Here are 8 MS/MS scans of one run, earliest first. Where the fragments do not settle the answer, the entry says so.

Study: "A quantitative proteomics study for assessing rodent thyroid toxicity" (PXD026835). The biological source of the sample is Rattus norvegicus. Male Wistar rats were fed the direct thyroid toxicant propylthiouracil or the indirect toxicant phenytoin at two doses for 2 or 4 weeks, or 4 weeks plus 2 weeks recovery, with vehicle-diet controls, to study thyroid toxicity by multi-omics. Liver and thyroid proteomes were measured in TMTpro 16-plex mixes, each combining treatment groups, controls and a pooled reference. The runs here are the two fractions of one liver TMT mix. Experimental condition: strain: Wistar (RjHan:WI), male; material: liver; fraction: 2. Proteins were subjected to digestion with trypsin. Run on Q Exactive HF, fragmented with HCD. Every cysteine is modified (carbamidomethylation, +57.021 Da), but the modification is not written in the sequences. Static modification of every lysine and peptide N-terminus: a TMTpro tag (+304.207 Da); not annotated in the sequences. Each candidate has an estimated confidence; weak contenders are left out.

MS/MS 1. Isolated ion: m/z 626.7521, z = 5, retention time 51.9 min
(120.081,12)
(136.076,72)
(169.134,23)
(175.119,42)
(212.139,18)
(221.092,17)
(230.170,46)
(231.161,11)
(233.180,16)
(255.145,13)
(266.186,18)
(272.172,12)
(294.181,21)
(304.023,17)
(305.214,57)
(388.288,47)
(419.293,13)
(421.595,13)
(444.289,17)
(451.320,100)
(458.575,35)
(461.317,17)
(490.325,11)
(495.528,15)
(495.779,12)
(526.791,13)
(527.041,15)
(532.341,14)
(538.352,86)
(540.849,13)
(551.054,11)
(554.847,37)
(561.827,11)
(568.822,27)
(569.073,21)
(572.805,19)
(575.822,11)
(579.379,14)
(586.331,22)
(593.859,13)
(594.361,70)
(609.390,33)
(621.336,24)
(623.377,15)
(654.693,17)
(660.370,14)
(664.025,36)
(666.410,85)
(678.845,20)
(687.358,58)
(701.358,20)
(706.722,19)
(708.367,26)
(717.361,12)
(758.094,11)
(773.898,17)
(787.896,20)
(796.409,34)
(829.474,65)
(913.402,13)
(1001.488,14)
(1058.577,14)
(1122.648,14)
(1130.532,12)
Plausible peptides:
1. RPMGQMRPDNSKPPVYGASK via the M+1 peak (0.90)
PTMs: only the fixed ones; Cleavages seen: 9 of 19; Precursor neutral mass: 3128.724 Da (M+1 peak)
Fragment matches: {"y1": 451.320, "y2": 538.352, "y3": 609.390, "y4": 666.410, "y5": 829.474, "y8": 1122.648, "y8(2+)": 561.827, "b1": 461.317, "b1(2+)": 231.161, "b9(2+)": 687.358, "b9(3+)": 458.575, "b11(2+)": 787.896, "b7-17(2+)": 572.805, "b8-17(2+)": 621.336, "b9-17(2+)": 678.845, "internal-YG": 221.092, "internal-PPV": 294.181, "imm. Y": 136.076, "intact tag": 305.214}

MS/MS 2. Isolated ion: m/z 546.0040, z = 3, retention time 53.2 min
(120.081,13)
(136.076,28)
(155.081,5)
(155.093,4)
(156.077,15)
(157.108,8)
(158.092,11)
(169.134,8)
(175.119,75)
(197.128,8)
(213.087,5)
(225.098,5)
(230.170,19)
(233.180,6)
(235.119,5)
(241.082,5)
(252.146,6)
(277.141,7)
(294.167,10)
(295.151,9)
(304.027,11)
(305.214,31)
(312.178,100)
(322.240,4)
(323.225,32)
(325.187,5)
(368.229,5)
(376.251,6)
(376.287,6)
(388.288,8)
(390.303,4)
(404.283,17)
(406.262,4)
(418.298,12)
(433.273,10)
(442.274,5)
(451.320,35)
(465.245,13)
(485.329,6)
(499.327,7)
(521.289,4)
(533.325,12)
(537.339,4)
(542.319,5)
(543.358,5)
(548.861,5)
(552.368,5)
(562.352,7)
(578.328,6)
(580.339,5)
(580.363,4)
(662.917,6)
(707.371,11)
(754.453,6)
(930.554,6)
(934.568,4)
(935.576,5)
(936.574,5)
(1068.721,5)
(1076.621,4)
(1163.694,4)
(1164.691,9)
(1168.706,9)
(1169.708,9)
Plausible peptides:
1. VRPGGLLVIDHR (0.99)
PTMs: only the fixed ones; Cleavages seen: 6 of 11; Precursor neutral mass: 1634.990 Da; Termini: one end was not made by the enzyme
Fragment matches: {"y1": 175.119, "y2": 312.178, "y10": 1076.621, "b1": 404.283, "b7(2+)": 499.327, "b8(2+)": 548.861, "b10(2+)": 662.917, "y1-18": 157.108, "y1-17": 158.092, "y2-18": 294.167, "y2-17": 295.151, "b2-17": 543.358, "b5-17": 754.453, "a1": 376.287, "internal-PGGL": 325.187, "internal-VIDH": 465.245, "internal-PGGLLV": 537.339, "intact tag": 305.214}

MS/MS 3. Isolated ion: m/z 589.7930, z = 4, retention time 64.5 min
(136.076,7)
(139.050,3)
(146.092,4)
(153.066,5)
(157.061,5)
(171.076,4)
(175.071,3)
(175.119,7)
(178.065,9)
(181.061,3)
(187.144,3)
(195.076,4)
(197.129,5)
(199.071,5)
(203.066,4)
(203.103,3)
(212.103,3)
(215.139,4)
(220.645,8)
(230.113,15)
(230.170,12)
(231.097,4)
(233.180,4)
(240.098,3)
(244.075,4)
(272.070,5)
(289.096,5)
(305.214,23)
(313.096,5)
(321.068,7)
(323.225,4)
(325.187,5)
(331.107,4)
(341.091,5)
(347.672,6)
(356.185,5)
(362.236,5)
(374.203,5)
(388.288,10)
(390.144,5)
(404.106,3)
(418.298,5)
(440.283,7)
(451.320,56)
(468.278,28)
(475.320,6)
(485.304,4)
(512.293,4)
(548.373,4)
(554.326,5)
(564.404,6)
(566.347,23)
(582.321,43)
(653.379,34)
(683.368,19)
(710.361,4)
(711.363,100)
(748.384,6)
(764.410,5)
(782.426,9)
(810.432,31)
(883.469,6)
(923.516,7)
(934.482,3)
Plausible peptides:
1. YNEVLTQCCTESDK via the M+1 peak (0.99)
PTMs: only the fixed ones; Cleavages seen: 10 of 13; Precursor neutral mass: 2355.143 Da (M+1 peak)
Fragment matches: {"y1": 451.320, "y2": 566.347, "y3": 653.379, "y4": 782.426, "y5": 883.469, "b1": 468.278, "b2": 582.321, "b3": 711.363, "b4": 810.432, "b5": 923.516, "y4-18": 764.410, "a1": 440.283, "a2": 554.326, "a3": 683.368, "internal-SD-28": 175.071, "internal-LT-28": 187.144, "internal-LT-18": 197.129, "internal-SD": 203.066, "internal-TE-28": 203.103, "internal-TQ-18": 212.103, "internal-LT": 215.139, "internal-TQ": 230.113, "internal-TE": 231.097, "internal-QC": 289.096, "internal-CC": 321.068, "internal-TQC": 390.144, "imm. Y": 136.076, "intact tag": 305.214}

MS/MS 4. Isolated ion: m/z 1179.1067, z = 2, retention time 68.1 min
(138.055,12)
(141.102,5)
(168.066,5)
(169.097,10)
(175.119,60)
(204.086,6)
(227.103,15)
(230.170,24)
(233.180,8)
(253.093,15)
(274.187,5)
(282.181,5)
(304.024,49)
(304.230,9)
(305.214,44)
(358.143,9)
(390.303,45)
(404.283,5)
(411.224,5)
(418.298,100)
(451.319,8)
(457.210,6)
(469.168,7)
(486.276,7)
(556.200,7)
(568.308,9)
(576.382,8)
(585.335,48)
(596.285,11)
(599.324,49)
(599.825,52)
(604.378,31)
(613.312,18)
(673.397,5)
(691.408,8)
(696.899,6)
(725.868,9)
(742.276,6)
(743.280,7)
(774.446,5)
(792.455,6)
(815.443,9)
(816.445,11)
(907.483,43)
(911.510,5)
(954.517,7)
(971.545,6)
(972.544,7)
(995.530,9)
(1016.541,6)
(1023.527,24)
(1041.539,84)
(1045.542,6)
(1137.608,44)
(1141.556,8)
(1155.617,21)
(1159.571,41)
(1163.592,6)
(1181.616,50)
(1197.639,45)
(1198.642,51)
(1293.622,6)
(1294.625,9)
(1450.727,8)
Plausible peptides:
1. LWSTDHDPEMVRPALER via the M+1 peak (0.99)
PTMs: only the fixed ones; Cleavages seen: 9 of 16; Precursor neutral mass: 2356.199 Da (M+1 peak)
Fragment matches: {"y1": 175.119, "y5": 585.335, "y8": 971.545, "y8(2+)": 486.276, "y10": 1197.639, "y10(2+)": 599.324, "b1": 418.298, "b2": 604.378, "b3": 691.408, "b4": 792.455, "b5": 907.483, "b7": 1159.571, "y5-17": 568.308, "y8-17": 954.517, "b3-18": 673.397, "b4-18": 774.446, "b7-18": 1141.556, "a1": 390.303, "a2": 576.382, "internal-PA-28": 141.102, "internal-PA": 169.097, "internal-PE": 227.103, "internal-DH": 253.093, "internal-PAL": 282.181, "internal-PEM": 358.143, "internal-PALE": 411.224, "internal-PEMV": 457.210, "internal-TDHD": 469.168, "internal-PEMVR": 613.312, "intact tag": 305.214, "y10(2+) 13C": 599.825, "y8 13C": 972.544, "y10 13C": 1198.642}

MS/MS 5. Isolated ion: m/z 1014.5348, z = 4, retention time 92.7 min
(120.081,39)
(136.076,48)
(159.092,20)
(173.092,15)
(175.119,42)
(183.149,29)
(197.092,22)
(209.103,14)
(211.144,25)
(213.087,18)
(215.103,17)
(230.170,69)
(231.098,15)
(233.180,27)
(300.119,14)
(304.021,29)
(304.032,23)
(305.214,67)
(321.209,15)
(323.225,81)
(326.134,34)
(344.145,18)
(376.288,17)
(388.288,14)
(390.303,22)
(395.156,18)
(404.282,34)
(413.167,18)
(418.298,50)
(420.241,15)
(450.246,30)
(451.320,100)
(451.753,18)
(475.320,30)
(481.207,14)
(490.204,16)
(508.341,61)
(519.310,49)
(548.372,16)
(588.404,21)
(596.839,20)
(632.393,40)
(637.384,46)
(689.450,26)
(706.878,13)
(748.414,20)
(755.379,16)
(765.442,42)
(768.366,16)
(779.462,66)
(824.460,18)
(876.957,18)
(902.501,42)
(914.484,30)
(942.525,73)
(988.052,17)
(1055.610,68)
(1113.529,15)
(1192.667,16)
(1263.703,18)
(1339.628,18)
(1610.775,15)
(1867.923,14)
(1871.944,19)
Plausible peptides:
1. VDLFYLHAPDHGTPIVETLQACQQLHQEGK via the M+2 peak (0.85)
2. none of these (0.15)
PTMs: only the fixed ones; Cleavages seen: 13 of 29; Precursor neutral mass: 4054.110 Da (M+2 peak)
Fragment matches: {"y1": 451.320, "y2": 508.341, "y3": 637.384, "y4": 765.442, "y5": 902.501, "y5(2+)": 451.753, "b1": 404.282, "b2": 519.310, "b3": 632.393, "b4": 779.462, "b5": 942.525, "b6": 1055.610, "b7": 1192.667, "b7(2+)": 596.839, "b8": 1263.703, "y4-17": 748.414, "b13-18(2+)": 876.957, "a1": 376.288, "internal-PI-28": 183.149, "internal-HA": 209.103, "internal-PI": 211.144, "internal-PD": 213.087, "internal-ET": 231.098, "imm. F": 120.081, "imm. Y": 136.076, "intact tag": 305.214}

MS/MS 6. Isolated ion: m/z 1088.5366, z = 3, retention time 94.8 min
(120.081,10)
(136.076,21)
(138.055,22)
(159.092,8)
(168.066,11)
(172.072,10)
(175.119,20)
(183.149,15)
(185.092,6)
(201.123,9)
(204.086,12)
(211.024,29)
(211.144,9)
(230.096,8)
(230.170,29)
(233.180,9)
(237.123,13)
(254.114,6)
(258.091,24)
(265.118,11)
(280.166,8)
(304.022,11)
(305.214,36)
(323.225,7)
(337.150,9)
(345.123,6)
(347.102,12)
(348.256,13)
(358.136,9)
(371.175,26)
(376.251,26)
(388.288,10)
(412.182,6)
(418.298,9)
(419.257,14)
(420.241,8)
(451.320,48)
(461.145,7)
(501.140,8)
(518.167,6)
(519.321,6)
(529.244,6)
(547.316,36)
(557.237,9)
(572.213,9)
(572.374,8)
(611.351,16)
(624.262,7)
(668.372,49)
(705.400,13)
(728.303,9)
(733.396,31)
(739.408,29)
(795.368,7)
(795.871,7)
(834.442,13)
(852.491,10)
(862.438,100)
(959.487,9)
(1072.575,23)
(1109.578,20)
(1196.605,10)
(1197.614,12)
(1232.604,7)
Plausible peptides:
1. NQWEPICGEN[Deamidated]GVTYISPCLAGCK via the M+1 peak (0.55)
2. NQWEPICGENGVTYISPCLAGCK via the M+2 peak (0.30)
The extra dalton could be deamidation or an isotope peak.
Precursor neutral mass: 3262.588 Da (M+1 peak)
Fragment matches for the first candidate: {"y1": 451.320, "y2": 611.351, "y3": 668.372, "y4": 739.408, "y5": 852.491, "y7": 1109.578, "y8": 1196.605, "b1": 419.257, "b2": 547.316, "b3": 733.396, "b4": 862.438, "b5": 959.487, "b6": 1072.575, "b7": 1232.604, "a2": 519.321, "a3": 705.400, "a4": 834.442, "internal-PI-28": 183.149, "internal-SP": 185.092, "internal-VT": 201.123, "internal-PI": 211.144, "internal-PC-28": 230.096, "internal-TY-28": 237.123, "internal-PC": 258.091, "internal-TY": 265.118, "internal-SPC": 345.123, "internal-CGE": 347.102, "internal-PIC": 371.175, "internal-PICGE": 557.237, "imm. Y": 136.076, "imm. W": 159.092, "intact tag": 305.214, "y8 13C": 1197.614}

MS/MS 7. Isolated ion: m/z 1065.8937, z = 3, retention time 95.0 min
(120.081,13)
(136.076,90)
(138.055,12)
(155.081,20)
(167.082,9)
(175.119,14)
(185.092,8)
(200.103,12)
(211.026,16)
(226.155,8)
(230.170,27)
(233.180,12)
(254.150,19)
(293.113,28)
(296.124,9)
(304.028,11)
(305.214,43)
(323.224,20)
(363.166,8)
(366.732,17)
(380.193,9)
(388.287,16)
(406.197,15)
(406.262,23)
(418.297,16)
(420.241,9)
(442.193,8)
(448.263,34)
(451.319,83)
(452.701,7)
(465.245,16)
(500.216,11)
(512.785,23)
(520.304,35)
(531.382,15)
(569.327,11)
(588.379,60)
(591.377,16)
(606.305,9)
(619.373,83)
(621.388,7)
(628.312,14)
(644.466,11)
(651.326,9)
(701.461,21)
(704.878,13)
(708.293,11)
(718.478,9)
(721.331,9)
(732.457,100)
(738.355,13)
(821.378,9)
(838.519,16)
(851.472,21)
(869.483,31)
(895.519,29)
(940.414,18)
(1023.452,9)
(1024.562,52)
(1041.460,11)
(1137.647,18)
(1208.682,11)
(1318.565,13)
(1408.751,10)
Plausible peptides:
1. TNVLYELAQYASEPSEQEHLHK via the M+1 peak (0.99)
PTMs: only the fixed ones; Cleavages seen: 13 of 21; Precursor neutral mass: 3194.659 Da (M+1 peak)
Fragment matches: {"y1": 451.319, "y2": 588.379, "y3": 701.461, "y4": 838.519, "y9": 1408.751, "y9(2+)": 704.878, "b1": 406.262, "b2": 520.304, "b3": 619.373, "b4": 732.457, "b5": 895.519, "b6": 1024.562, "b7": 1137.647, "b8": 1208.682, "a3": 591.377, "internal-PS-18": 167.082, "internal-PS": 185.092, "internal-AQ": 200.103, "internal-YE": 293.113, "internal-AQY": 363.166, "internal-EHL": 380.193, "internal-LYE": 406.197, "internal-PSEQ": 442.193, "internal-PSEQEH": 708.293, "imm. Y": 136.076, "intact tag": 305.214}

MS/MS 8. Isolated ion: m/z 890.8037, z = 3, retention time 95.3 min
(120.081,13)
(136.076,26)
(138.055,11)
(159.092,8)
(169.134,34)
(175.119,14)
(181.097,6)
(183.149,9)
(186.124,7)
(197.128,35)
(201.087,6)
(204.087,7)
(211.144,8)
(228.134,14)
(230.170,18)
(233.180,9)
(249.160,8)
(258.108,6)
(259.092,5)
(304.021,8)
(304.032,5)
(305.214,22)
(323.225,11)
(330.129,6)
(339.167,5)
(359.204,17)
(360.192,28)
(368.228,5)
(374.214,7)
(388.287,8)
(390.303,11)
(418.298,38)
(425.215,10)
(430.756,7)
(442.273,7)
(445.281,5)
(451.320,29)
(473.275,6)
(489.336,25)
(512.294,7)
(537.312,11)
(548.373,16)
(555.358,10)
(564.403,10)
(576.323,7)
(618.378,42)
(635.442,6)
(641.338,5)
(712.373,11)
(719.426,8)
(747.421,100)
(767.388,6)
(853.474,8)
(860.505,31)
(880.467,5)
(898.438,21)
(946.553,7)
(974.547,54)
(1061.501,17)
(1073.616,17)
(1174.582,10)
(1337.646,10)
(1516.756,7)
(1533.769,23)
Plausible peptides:
1. LAEELNVPVYLYGEAAQM[Oxidation]PSR (0.85)
2. none of these (0.15)
PTMs: oxidation on M18; Cleavages seen: 9 of 20; Precursor neutral mass: 2669.389 Da
Fragment matches: {"y1": 175.119, "y3": 359.204, "b1": 418.298, "b2": 489.336, "b3": 618.378, "b4": 747.421, "b5": 860.505, "b6": 974.547, "b7": 1073.616, "y6-64": 641.338, "y7-64": 712.373, "y9-64": 898.438, "y10-64": 1061.501, "y11-64": 1174.582, "y12-64": 1337.646, "y14-64": 1533.769, "a1": 390.303, "a4": 719.426, "a6": 946.553, "internal-GEA": 258.108, "internal-AEE": 330.129, "internal-PVY": 360.192, "internal-PVYL": 473.275, "imm. Y": 136.076, "intact tag": 305.214}